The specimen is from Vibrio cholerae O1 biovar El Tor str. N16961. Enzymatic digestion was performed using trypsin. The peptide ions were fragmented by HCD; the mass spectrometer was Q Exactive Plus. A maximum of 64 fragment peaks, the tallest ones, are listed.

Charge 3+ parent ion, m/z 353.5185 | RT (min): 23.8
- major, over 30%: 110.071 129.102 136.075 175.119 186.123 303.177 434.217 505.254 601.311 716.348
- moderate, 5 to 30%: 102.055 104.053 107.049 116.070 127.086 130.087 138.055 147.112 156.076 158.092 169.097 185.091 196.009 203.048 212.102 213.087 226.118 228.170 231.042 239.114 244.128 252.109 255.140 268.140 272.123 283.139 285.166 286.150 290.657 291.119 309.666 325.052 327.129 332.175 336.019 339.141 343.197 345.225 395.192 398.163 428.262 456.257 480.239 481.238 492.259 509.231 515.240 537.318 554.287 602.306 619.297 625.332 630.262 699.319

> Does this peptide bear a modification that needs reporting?
No, none to report.

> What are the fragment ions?
303.177 -> y2; 434.217 -> y3; 505.254 -> y4; 716.348 -> y6; 175.119 -> y1; 286.150 -> y2-NH3; 104.053 -> Imm-M; 343.197 -> b3; 619.297 -> y5; 699.319 -> y6-NH3; 398.163 -> int. DPNA; 625.332 -> b6; 285.166 -> y2-H2O; 327.129 -> int. DPN; 554.287 -> b5; 228.170 -> b2; 283.139 -> int. PNA; 480.239 -> y8²⁺; 158.092 -> y1-NH3

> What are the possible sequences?
VKDPNAMQR (very high, 99%)

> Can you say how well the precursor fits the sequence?
Compared with the calculated m/z (353.5186), the error amounts to -0.2 ppm.

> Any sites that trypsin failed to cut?
Missed after K2; count 1.

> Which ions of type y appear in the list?
y1, y2, y3, y4, y5, y6 and y8.

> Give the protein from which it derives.
Lipopolysaccharide biosynthesis protein, putative (VC_0225, Q9KVC1), residues 325 to 333.